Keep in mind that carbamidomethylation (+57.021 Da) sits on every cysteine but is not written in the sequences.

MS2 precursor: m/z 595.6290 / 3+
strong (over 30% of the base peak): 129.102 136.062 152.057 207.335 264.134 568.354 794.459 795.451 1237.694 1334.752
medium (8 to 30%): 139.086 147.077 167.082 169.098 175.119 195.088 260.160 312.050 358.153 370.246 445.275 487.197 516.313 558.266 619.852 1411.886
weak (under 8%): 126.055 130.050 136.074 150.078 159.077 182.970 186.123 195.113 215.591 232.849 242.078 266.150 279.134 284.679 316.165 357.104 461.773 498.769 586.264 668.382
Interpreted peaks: y1 at 175.119, y5 at 568.354, y5(2+) at 284.679, y7 at 794.459, y8(2+) at 461.773, y11 at 1237.694, y12 at 1334.752, a2 at 159.077, internal PPA at 266.150, internal PAF at 316.165
Possible identities:
- DAS[Phospho]PPPAFKPEPPKAR (prob. 90%)
Theoretical neutral mass: 1783.8658 Da | Precursor error: -0.4 ppm | Share of listed intensity explained: 37% | Bonds covered: 6 of 15 | From protein: Tight junction protein 2 (Tjp2, Q9Z0U1) | Order taken from the database: D1-P4, P6-F8, P10-E11, P12-A15

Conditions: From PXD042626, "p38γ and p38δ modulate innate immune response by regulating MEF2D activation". Sample species: Mus musculus. enzyme=trypsin. Acquired on Q Exactive HF.